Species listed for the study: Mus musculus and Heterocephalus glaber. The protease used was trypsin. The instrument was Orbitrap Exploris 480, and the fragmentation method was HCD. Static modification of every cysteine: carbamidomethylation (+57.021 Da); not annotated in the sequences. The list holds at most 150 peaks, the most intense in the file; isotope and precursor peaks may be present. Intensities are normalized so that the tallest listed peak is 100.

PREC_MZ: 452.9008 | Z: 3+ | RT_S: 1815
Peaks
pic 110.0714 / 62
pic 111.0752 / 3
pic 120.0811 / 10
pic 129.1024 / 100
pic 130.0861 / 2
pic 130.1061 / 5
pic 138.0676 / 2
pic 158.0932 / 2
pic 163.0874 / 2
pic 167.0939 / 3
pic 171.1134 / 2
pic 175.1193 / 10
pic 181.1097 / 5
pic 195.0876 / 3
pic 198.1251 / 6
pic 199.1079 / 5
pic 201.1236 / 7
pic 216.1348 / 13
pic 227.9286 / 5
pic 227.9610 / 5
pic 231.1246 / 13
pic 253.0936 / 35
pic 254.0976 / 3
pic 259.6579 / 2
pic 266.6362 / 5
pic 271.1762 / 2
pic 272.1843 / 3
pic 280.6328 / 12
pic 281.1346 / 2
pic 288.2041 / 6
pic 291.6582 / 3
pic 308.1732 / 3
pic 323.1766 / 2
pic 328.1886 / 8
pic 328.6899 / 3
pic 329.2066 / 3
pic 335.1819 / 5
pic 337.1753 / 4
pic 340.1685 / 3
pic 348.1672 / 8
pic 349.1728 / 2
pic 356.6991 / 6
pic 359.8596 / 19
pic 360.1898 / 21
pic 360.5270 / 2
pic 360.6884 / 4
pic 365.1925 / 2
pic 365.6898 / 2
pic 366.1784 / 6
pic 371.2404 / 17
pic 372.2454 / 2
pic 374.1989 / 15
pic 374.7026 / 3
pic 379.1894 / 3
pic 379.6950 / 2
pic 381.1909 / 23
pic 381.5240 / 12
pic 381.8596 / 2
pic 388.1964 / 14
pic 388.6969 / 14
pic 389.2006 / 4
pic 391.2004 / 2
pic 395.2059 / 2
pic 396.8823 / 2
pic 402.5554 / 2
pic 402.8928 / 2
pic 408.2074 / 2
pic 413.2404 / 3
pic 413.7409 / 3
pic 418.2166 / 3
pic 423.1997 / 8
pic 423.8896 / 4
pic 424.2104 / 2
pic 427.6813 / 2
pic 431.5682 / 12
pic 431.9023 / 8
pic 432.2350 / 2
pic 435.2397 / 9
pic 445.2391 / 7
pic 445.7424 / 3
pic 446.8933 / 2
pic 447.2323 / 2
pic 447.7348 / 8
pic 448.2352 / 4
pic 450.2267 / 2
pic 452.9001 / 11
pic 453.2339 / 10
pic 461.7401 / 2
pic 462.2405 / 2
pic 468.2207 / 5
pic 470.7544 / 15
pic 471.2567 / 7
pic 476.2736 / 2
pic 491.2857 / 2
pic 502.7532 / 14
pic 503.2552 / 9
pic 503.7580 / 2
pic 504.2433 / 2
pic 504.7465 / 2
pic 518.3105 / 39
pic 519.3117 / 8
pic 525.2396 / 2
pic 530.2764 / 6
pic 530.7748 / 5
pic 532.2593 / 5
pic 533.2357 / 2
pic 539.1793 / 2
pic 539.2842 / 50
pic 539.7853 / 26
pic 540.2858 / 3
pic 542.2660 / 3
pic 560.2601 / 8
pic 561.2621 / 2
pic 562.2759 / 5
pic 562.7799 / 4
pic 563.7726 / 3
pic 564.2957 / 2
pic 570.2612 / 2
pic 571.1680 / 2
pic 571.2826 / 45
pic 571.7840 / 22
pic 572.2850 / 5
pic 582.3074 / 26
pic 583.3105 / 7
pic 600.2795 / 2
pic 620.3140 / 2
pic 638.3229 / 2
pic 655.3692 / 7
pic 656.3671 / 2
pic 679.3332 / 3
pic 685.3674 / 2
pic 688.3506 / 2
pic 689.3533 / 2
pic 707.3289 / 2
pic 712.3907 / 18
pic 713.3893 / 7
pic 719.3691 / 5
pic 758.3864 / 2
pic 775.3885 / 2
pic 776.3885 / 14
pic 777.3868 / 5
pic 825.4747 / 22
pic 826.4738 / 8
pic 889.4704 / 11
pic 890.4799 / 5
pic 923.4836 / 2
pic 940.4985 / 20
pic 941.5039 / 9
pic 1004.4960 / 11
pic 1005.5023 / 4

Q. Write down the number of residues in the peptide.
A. It has 11 residues.

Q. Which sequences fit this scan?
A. SKHDLGHFM[Oxidation]LR
Chance of being right: 98%
Other possibilities: none found

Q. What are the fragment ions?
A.
  110.0714 imm. H
  111.0752 imm. H M+1
  120.0811 imm. F
  158.0932 y1-NH3
  175.1193 y1
  198.1251 b2-H2O
  199.1079 b2-NH3
  216.1348 b2
  259.6579 y4-CH4SO²⁺
  271.1762 y2-NH3
  288.2041 y2
  291.6582 y4²⁺
  308.1732 internal LGH
  328.1886 y5-CH4SO²⁺
  328.6899 y5-CH4SO²⁺ M+1
  335.1819 b3-H2O
  360.1898 y5²⁺
  360.6884 y5²⁺ M+1
  366.1784 internal HDL
  371.2404 y3-CH4SO
  372.2454 y3-CH4SO M+1
  379.1894 b7-H2O²⁺
  379.6950 b7-H2O²⁺ M+1
  381.1909 y9³⁺
  381.5240 y9³⁺ M+1
  381.8596 y9³⁺ M+2
  388.1964 b7²⁺
  388.6969 b7²⁺ M+1
  389.2006 b7²⁺ M+2
  413.2404 y7-CH4SO²⁺
  413.7409 y7-CH4SO²⁺ M+1
  418.2166 y3-NH3
  423.1997 internal HDLG
  423.8896 y10³⁺
  431.5682 prec-CH4SO³⁺
  431.9023 prec-CH4SO³⁺ M+1
  432.2350 prec-CH4SO³⁺ M+2
  435.2397 y3
  445.2391 y7²⁺
  445.7424 y7²⁺ M+1
  446.8933 prec-H2O³⁺
  447.2323 prec-H2O³⁺ M+1
  452.9001 prec³⁺
  453.2339 prec³⁺ M+1
  468.2207 b4
  470.7544 y8-CH4SO²⁺
  471.2567 y8-CH4SO²⁺ M+1
  502.7532 y8²⁺
  503.2552 y8²⁺ M+1
  503.7580 y8²⁺ M+2
  518.3105 y4-CH4SO
  519.3117 y4-CH4SO M+1
  539.2842 y9-CH4SO²⁺
  539.7853 y9-CH4SO²⁺ M+1
  540.2858 y9-CH4SO²⁺ M+2
  562.2759 y9-H2O²⁺
  562.7799 y9-H2O²⁺ M+1
  564.2957 y4-H2O
  571.2826 y9²⁺
  571.7840 y9²⁺ M+1
  572.2850 y9²⁺ M+2
  582.3074 y4
  583.3105 y4 M+1
  620.3140 b6-H2O
  638.3229 b6
  655.3692 y5-CH4SO
  656.3671 y5-CH4SO M+1
  712.3907 y6-CH4SO
  713.3893 y6-CH4SO M+1
  719.3691 y5
  775.3885 b7
  776.3885 y6
  777.3868 y6 M+1
  825.4747 y7-CH4SO
  826.4738 y7-CH4SO M+1
  889.4704 y7
  890.4799 y7 M+1
  940.4985 y8-CH4SO
  941.5039 y8-CH4SO M+1
  1004.4960 y8
  1005.5023 y8 M+1